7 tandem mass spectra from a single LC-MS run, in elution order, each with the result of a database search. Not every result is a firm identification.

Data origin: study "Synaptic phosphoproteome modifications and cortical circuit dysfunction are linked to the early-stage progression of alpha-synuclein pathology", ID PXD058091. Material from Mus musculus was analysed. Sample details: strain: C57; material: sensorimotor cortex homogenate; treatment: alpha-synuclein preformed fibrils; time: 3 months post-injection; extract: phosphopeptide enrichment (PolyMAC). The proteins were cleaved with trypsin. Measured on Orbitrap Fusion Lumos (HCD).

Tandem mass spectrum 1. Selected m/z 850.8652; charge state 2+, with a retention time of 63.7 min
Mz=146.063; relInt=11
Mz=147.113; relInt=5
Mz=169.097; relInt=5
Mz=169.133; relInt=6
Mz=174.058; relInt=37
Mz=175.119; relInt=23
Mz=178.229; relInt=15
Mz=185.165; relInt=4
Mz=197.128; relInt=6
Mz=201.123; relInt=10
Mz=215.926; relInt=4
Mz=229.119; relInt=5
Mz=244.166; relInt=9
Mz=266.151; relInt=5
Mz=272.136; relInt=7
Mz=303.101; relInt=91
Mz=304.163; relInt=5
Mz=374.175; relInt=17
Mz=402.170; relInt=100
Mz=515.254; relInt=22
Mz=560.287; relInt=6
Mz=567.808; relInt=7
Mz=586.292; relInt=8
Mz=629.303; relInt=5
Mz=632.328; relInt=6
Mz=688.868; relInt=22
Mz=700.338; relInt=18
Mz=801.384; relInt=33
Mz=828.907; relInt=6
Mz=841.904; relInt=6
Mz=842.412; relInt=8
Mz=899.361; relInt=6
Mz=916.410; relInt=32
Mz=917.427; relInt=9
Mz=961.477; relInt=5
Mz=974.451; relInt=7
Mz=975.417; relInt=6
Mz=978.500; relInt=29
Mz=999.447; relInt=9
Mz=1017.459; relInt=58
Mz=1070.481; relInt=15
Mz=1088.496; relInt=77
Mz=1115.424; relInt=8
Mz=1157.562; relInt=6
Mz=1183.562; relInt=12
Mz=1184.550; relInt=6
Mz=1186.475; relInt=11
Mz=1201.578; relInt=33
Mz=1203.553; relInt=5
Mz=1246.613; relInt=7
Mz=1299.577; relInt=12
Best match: [+42.0106]-MEVLATDTAS[+79.9663]QQER (prob. 99%)
Fragment matches: a(1) at 146.063, b(1) at 174.058, y(1) at 175.119, internal EV-CO at 201.123, internal EV at 229.119, b(2) at 303.101, y(2) at 304.163, a(3) at 374.175, b(3) at 402.170, b(4) at 515.254, y(4) at 560.287, b(5) at 586.292, y(5)-H3PO4 at 629.303, y(6)-H3PO4 at 700.338, y(7)-H3PO4 at 801.384, y(7) at 899.361, y(8)-H3PO4 at 916.410, b(9) at 974.451, y(9)-H3PO4 at 1017.459, y(10)-H3PO4 at 1088.496, y(9) at 1115.424, y(10) at 1186.475, y(11)-H3PO4 at 1201.578

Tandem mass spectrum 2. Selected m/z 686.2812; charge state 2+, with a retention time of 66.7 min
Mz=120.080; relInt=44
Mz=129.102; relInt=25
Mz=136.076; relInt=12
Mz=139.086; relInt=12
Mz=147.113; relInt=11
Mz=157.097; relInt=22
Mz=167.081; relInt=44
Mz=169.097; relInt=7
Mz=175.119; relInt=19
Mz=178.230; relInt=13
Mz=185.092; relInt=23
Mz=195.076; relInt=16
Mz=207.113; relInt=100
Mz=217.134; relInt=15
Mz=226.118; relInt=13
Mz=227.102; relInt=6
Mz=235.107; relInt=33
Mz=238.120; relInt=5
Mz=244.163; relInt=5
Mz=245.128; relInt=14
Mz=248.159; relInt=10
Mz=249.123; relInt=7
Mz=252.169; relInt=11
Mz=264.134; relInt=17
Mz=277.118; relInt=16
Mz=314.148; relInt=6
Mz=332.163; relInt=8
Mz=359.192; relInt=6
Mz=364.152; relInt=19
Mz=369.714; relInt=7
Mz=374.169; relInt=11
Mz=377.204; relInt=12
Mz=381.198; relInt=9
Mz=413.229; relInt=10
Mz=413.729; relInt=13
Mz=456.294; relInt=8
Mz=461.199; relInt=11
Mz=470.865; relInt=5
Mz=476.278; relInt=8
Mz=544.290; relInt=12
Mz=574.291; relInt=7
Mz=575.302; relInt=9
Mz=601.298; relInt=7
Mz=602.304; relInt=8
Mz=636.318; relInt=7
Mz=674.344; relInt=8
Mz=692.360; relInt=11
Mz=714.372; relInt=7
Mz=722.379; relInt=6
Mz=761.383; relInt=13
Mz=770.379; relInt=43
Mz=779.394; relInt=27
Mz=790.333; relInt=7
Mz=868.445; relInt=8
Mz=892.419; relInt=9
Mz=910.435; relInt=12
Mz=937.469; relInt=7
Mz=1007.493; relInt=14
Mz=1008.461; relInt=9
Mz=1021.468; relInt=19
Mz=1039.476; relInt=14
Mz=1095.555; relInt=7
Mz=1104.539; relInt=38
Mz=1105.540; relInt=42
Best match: SFEMSS[+79.9663]FVETK (prob. 90%); else SFEMS[+79.9663]SFVETK (prob. 5%)
Fragment matches, assuming the first: imm(F) at 120.080, y(1)-H2O at 129.102, y(1) at 147.113, a(2) at 207.113, b(2) at 235.107, y(2) at 248.159, y(3)-H2O at 359.192, b(3) at 364.152, y(3) at 377.204, y(4) at 476.278, y(6)-H3PO4 at 692.360, y(7)-H3PO4 at 779.394, y(6) at 790.333, y(8)-H3PO4 at 910.435, y(9)-H3PO4 at 1039.476

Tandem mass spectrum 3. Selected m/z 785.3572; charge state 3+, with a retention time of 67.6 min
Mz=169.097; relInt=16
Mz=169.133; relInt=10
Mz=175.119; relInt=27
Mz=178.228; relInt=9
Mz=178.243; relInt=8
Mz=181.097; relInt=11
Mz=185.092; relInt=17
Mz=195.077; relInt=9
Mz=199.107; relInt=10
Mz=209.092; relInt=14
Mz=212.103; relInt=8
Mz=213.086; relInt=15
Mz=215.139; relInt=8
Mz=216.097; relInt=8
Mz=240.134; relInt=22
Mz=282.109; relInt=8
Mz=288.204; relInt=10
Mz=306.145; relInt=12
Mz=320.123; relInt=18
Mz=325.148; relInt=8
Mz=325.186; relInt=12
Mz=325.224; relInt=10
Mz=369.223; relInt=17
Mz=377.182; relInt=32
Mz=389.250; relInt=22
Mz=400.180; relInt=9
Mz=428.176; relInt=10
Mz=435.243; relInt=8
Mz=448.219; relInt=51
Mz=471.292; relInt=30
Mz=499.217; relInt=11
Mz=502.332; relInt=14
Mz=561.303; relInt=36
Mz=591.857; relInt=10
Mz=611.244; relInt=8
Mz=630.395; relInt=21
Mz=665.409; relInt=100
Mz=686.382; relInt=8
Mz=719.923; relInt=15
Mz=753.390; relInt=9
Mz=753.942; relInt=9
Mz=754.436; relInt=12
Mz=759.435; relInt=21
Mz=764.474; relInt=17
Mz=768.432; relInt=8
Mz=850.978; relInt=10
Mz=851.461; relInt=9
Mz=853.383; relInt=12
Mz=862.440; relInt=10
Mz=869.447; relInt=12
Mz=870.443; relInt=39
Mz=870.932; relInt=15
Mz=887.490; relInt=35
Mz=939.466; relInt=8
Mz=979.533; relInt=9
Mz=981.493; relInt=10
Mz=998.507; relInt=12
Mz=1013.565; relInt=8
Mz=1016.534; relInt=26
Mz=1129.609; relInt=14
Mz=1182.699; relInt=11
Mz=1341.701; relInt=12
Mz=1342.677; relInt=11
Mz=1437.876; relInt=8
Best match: ETTGGAPTMS[+79.9663]PDLEQEQLTIR (prob. 85%); else ETTGGAPT[+79.9663]MSPDLEQEQLTIR (prob. 10%)
Fragment matches, assuming the first: y(1) at 175.119, b(2)-H2O at 213.086, internal TGG at 216.097, y(2) at 288.204, y(3) at 389.250, b(5)-H2O at 428.176, y(7)-H2O 2+ at 435.243, b(6)-H2O at 499.217, y(4) at 502.332, y(5) at 630.395, y(6) at 759.435, y(15)-H3PO4 2+ at 870.443, y(7) at 887.490, y(8) at 1016.534, y(9) at 1129.609, y(11) at 1341.701

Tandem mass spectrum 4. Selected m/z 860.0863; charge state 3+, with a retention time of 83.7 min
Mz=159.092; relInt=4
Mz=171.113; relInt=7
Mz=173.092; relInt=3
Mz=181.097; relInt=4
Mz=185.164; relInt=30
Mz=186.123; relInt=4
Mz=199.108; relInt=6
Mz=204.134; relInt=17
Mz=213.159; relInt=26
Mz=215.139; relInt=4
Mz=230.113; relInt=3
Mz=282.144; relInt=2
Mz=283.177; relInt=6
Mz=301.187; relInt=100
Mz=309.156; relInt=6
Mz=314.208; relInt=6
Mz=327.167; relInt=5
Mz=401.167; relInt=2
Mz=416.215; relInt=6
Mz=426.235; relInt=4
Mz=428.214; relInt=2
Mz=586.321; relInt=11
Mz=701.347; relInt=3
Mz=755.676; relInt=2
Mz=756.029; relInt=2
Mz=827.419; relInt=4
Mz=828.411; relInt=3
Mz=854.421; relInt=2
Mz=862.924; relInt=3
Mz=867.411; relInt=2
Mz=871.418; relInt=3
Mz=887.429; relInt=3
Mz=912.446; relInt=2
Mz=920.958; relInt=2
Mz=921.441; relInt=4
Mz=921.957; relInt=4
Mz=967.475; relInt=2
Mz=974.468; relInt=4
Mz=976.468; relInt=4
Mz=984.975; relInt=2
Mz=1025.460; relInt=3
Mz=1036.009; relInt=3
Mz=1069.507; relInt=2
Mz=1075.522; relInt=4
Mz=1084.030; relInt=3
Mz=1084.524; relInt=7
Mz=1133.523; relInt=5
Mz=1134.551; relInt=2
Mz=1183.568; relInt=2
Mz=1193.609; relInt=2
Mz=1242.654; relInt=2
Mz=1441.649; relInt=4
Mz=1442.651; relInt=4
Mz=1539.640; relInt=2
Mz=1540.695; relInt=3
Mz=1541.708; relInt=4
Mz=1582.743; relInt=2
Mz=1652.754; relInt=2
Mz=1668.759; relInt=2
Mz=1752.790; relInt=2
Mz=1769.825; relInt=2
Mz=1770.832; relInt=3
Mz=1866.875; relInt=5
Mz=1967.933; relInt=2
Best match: VLTPTQVMNRPSS[+79.9663]ISWDGLDPGK (prob. 50%); else VLTPTQVMNRPS[+79.9663]SISWDGLDPGK (prob. 45%)
Fragment matches, assuming the first: imm(W) at 159.092, internal GL at 171.113, internal TP-H2O at 181.097, a(2) at 185.164, y(2)-H2O at 186.123, internal TP at 199.108, y(2) at 204.134, b(2) at 213.159, internal LT at 215.139, internal TQ at 230.113, y(3)-H2O at 283.177, y(3) at 301.187, internal PTQ-H2O at 309.156, b(3) at 314.208, internal PTQ at 327.167, internal DGLD at 401.167, y(4) at 416.215, internal PTQV at 426.235, internal TPTQ at 428.214, y(6) at 586.321, y(7) at 701.347, parent-H3PO4 3+ at 827.419, parent-NH3 3+ at 854.421, y(16)-H3PO4 2+ at 871.418, y(8) at 887.429, y(17)-H3PO4 2+ at 920.958, y(9) at 974.468, y(18)-H3PO4 2+ at 984.975, y(20)-H3PO4 2+ at 1084.030, y(20)-H3PO4 2+ M+1 at 1084.524, y(21)-H3PO4 2+ at 1134.551

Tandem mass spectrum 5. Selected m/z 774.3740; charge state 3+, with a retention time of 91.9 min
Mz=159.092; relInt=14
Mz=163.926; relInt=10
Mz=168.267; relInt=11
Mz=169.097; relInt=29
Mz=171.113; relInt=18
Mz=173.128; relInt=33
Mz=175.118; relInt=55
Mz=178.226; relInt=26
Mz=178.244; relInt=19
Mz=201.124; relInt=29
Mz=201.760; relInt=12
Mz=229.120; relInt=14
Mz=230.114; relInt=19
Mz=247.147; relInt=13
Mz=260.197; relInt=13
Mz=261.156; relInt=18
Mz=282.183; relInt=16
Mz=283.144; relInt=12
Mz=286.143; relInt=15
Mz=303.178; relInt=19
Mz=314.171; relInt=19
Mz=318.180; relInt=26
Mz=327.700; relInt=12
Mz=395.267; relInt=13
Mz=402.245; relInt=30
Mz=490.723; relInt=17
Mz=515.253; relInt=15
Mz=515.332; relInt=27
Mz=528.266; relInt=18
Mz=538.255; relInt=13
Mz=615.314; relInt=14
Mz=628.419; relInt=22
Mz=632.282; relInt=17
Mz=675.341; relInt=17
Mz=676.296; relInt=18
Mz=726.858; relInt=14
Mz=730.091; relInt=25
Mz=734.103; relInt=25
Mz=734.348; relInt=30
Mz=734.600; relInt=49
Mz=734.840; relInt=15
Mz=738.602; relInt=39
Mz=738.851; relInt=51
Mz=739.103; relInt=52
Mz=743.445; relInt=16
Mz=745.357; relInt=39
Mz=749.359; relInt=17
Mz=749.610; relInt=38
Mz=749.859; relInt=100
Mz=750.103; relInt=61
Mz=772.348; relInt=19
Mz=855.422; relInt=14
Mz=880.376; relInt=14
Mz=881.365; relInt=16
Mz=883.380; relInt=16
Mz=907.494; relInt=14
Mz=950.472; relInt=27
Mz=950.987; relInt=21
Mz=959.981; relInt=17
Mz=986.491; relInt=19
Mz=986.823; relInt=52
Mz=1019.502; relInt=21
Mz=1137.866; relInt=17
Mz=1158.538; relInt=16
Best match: GIFYQIDSGSDLT[+79.9663]TDLIVQR (prob. 40%); else GIFYQIDSGS[+79.9663]DLTTDLIVQR (prob. 15%); else GIFYQIDS[+79.9663]GSDLTTDLIVQR (prob. 15%); else GIFYQIDSGSDLTT[+79.9663]DLIVQR (prob. 10%)
Fragment matches, assuming the first: b(2) at 171.113, y(1) at 175.118, y(2) at 303.178, b(3) at 318.180, y(3) at 402.245, y(4) at 515.332, y(5) at 628.419, y(13)-NH3 2+ at 734.348, y(6) at 743.445

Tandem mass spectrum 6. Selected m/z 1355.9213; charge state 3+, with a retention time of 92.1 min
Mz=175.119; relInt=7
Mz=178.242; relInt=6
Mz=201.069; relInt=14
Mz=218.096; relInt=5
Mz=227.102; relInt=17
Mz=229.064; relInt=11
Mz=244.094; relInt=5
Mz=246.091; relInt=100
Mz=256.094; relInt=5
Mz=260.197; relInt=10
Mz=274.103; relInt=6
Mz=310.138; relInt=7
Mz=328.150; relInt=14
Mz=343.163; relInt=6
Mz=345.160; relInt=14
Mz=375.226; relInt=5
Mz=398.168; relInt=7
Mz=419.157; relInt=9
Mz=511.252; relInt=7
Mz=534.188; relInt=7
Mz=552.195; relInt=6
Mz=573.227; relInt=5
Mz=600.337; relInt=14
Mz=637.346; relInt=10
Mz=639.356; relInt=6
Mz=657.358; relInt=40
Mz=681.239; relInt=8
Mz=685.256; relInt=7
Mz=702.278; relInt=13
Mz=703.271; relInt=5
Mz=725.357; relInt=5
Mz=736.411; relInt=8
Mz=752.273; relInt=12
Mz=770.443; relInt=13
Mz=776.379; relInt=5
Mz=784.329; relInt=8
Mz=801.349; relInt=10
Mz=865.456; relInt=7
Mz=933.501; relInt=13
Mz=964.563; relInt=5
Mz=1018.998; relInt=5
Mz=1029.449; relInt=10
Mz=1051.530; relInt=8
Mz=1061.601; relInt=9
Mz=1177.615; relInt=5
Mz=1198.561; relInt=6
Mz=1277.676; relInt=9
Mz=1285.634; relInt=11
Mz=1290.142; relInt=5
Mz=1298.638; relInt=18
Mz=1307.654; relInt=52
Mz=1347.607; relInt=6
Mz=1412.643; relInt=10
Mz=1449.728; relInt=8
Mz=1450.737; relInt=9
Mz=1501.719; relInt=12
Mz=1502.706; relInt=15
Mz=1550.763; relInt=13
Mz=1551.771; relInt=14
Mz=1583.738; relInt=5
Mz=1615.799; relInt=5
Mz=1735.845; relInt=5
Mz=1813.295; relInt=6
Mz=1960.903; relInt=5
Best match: MNVPET[+79.9663]MNEVLDMSDDEGEDAITGDTDKYLGPQDLK (prob. 55%); else MNVPETMNEVLDMS[+79.9663]DDEGEDAITGDTDKYLGPQDLK (prob. 30%)
Fragment matches, assuming the first: a(2) at 218.096, internal PE at 227.102, b(2)-NH3 at 229.064, internal NE at 244.094, b(2) at 246.091, internal TGD-H2O at 256.094, y(2) at 260.197, internal TGD at 274.103, internal NEV at 343.163, b(3) at 345.160, y(3) at 375.226, internal GPQD at 398.168, y(5) at 600.337, y(6)-H2O at 639.356, y(6) at 657.358, y(13) 2+ at 725.357, b(6) at 752.273, y(7) at 770.443, y(8) at 933.501, y(9) at 1061.601, y(11) at 1277.676, y(26)-NH3 2+ at 1412.643, y(13) at 1449.728, y(13) M+1 at 1450.737, y(14) at 1550.763, y(14) M+1 at 1551.771

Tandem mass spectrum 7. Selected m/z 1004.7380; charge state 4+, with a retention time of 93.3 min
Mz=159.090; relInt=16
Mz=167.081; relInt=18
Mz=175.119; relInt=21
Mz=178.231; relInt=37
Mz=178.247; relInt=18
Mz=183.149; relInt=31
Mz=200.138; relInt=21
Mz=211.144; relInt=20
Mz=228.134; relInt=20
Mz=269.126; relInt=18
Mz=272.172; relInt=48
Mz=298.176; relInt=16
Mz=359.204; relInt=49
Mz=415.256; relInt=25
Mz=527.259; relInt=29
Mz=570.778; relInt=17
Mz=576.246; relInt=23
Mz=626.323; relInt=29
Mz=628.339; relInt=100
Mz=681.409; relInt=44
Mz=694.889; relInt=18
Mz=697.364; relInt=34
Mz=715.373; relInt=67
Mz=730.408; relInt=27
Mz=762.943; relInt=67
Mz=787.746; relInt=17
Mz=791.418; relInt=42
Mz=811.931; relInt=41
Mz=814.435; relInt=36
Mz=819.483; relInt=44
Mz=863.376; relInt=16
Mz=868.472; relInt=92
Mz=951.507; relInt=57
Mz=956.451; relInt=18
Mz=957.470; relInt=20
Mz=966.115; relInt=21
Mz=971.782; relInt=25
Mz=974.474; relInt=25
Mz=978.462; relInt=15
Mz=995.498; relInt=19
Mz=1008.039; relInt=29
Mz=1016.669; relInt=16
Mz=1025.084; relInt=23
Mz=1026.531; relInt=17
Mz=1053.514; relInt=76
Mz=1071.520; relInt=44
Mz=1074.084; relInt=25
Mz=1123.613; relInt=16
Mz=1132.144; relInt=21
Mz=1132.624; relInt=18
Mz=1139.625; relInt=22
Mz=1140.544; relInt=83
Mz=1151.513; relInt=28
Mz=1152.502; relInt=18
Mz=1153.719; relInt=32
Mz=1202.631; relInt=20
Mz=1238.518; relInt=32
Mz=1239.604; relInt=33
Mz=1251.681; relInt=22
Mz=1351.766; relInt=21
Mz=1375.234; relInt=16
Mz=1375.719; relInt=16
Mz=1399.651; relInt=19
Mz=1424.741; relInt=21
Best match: RLS[+79.9663]LQLPILHHAYLPSIGGVDASC[+57.0215]VS[+79.9663]PC[+57.0215]VSPTASPR (prob. 95%)
Fragment matches: y(1) at 175.119, internal LP-CO at 183.149, internal LP at 211.144, internal IGG at 228.134, y(2) at 272.172, internal LPS at 298.176, y(3) at 359.204, y(10)-H2O 2+ at 527.259, y(11)-H3PO4 2+ at 570.778, y(6) at 628.339, b(12)-H3PO4 2+ at 681.409, b(11) 2+ at 694.889, y(7)-H2O at 697.364, y(7) at 715.373, b(12) 2+ at 730.408, b(13)-H3PO4 2+ at 762.943, b(21) 3+ at 787.746, b(6) at 791.418, b(13) 2+ at 811.931, y(8) at 814.435, b(14)-H3PO4 2+ at 819.483, b(14) 2+ at 868.472, b(16)-H2O 2+ at 951.507, y(9)-H2O at 956.451, y(9) at 974.474, b(17)-H2O 2+ at 1008.039, b(9)-H3PO4 at 1016.669, b(19)-H3PO4 2+ at 1025.084, y(10)-H2O at 1053.514, y(10) at 1071.520, b(19) 2+ at 1074.084, b(20) 2+ at 1123.613, b(21)-H3PO4 2+ at 1132.144, y(11)-H3PO4 at 1140.544, b(10)-H3PO4 at 1153.719, y(11) at 1238.518, y(12)-H3PO4 at 1239.604, b(10) at 1251.681, y(13)-H3PO4 at 1399.651